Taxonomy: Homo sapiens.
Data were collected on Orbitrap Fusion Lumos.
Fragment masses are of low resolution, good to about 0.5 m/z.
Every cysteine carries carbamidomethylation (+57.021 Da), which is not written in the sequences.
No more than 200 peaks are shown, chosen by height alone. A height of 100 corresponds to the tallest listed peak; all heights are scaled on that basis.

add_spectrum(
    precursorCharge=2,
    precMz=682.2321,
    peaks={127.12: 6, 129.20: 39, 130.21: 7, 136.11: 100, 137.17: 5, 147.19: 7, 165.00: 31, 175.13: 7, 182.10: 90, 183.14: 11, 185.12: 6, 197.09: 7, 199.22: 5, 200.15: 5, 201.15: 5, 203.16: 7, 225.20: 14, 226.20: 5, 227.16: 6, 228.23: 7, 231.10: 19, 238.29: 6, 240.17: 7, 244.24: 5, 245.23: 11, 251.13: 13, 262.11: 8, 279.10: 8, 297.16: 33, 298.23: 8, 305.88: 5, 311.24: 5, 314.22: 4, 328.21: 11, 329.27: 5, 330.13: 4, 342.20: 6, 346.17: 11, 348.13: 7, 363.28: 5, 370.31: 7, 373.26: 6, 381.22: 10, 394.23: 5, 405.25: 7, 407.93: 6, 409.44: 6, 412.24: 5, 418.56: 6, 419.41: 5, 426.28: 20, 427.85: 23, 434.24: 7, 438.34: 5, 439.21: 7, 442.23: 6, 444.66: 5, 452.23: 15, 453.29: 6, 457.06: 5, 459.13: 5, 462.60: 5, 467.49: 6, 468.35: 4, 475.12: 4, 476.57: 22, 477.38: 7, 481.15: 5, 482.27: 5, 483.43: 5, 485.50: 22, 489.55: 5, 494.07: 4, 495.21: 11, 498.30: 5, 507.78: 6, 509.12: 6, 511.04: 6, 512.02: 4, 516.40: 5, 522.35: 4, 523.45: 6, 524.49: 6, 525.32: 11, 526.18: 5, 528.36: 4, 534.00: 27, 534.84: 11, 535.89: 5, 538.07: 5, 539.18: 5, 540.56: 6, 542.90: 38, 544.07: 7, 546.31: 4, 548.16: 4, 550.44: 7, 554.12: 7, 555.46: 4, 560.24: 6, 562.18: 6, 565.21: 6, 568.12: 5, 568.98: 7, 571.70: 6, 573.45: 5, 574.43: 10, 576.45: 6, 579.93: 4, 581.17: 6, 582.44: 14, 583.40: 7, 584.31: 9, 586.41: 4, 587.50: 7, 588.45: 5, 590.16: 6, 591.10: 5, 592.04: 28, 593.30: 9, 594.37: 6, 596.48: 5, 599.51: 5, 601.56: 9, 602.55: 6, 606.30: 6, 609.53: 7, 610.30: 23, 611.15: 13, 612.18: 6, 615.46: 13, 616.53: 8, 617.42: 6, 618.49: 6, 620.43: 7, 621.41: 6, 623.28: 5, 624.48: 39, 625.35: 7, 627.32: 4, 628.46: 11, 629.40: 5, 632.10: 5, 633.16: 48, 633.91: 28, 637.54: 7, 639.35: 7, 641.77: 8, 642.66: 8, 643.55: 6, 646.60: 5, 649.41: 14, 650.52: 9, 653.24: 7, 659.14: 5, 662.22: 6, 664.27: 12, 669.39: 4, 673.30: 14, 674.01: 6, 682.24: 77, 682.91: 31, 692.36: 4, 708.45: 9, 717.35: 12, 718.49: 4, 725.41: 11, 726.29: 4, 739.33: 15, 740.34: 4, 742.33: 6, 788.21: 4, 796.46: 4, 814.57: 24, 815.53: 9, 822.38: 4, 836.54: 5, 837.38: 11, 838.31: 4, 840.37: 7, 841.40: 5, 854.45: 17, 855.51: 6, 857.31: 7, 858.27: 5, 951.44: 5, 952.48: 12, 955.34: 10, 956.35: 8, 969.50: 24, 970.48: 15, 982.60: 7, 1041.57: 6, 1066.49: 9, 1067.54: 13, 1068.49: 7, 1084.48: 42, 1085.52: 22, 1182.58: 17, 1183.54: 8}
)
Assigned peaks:
precursor-H3PO4++: 633.16
y1-H2O: 129.20
y5++: 297.16
y10: 1182.58
a2: 251.13
y7-H2O: 837.38
y6: 708.45
y5: 593.30
y10 isotope: 1183.54
y2: 262.11
b2: 279.10
y1: 147.19
b4: 509.12
y3: 363.28
a4: 481.15
Best candidate: T(+79.97)PDDM(+15.99)DTETDK
Posterior probability: 0.99
Molecular formula: C49H79N12O29PS
Calculated monoisotopic mass: 1362.4534 Da
Mass error: -2.8 ppm
Cleavages seen: 8 of 10
Stretches of unproven order: T7-E8